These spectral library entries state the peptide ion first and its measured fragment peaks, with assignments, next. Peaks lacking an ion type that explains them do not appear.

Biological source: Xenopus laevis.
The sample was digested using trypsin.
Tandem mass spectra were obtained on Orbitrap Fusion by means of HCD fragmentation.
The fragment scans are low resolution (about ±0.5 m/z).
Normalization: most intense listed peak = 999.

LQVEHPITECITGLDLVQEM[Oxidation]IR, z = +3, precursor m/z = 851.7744
1. (175.2,334) "y1+"
2. (242.1,334) "b2+"
3. (564.2,300) "y4+"
4. (576.0,325) "b10++"
5. (683.0,494) "b12++"
6. (692.2,999) "y5+"
7. (791.4,648) "y6+"
8. (817.5,326) "b7+"
9. (904.5,470) "y7+"
10. (905.6,275) "y7+ isotope"
11. (1019.5,484) "y8+"
12. (1150.6,543) "b10+"
13. (1189.7,320) "y10+"
14. (1263.7,376) "b11+"
15. (1264.6,283) "b11+ isotope"
16. (1421.7,293) "b13+"
How sure: confident

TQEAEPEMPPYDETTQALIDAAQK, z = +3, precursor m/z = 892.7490
1. (136.1,121) "imm(Y)"
2. (147.1,166) "y1+"
3. (230.1,299) "b2+"
4. (359.1,214) "b3+"
5. (417.3,142) "y4+"
6. (559.2,157) "b5+"
7. (758.3,270) "y7+"
8. (829.4,230) "y8+"
9. (881.1,999) "y16++"
10. (916.3,172) "b8+"
11. (957.5,146) "y9+"
12. (1273.4,120) "b11+"
13. (1288.5,135) "y23++ or y12+"
How sure: confident

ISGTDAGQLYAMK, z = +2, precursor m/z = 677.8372
1. (129.1,999) "y1-H2O+"
2. (201.1,432) "b2+"
3. (240.1,243) "b3-H2O+"
4. (332.2,292) "y3-NH3+"
5. (349.2,218) "y3+"
6. (512.2,274) "y4+"
7. (549.4,219) "y10++"
8. (568.9,221) "y11-H2O++"
9. (810.4,222) "y7+"
10. (996.5,291) "y9+"
11. (1154.5,382) "y11+"
12. (1241.5,292) "y12+"
How sure: confident